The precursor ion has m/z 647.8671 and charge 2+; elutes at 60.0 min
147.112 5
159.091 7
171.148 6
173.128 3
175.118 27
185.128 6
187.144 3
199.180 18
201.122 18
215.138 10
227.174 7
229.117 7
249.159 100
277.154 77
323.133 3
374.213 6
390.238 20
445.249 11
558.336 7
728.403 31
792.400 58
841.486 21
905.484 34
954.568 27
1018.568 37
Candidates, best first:
1. YILLSM(+15.99)LAQAR - fairly high, 90%
Chemical formula: C58H99N15O16S; Cleavages seen: 7 of 10; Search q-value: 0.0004; Precursor neutral mass: 1293.720 Da
Peak labels:
  173.128 internal LS-CO
  175.118 y1
  185.128 internal LA
  199.180 internal IL-CO
  201.122 internal LS
  227.174 internal IL
  249.159 a2
  277.154 b2
  374.213 y3
  390.238 b3
  445.249 y4
  558.336 y5
  728.403 y7-CH4SO
  792.400 y7
  841.486 y8-CH4SO
  905.484 y8
  954.568 y9-CH4SO
  1018.568 y9

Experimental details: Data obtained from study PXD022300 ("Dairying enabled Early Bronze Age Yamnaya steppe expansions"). Experimental condition: organism: Homo sapiens; material: dental calculus (ancient). The digest was prepared with trypsin. The spectra were recorded on Q Exactive HF.